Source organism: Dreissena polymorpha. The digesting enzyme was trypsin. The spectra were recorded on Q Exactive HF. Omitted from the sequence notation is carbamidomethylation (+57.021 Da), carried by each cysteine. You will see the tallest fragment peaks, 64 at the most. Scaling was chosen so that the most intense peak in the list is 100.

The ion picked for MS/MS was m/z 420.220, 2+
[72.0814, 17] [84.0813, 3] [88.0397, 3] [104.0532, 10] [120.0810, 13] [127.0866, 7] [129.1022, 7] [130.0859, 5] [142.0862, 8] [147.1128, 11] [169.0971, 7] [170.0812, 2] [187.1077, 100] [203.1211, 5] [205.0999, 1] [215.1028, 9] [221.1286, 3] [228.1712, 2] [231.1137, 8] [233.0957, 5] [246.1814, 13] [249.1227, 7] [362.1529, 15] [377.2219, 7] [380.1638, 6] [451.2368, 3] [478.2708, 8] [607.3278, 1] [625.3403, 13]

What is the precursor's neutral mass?
A neutral mass of 838.425 Da follows from (m/z − 1.00728) × 2.

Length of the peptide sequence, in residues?
A total of 7 residues.

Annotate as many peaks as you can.
147.11  y1
246.18  y2
377.22  y3
478.27  y4
625.34  y5
215.10  b2
129.10  y1-H2O
130.09  y1-NH3
228.17  y2-H2O
607.33  y5-H2O
88.04  a1
187.11  a2
205.10  internal TM-CO
221.13  internal FT-CO
231.11  internal FT-H2O
233.10  internal TM
249.12  internal FT
362.15  internal FTM-H2O
380.16  internal FTM
72.08  V immonium
84.08  K-NH3 immonium
104.05  M immonium
120.08  F immonium

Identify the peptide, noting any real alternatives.
  DVFTMVK [0.99]

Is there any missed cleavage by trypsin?
None.

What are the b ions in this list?
b2.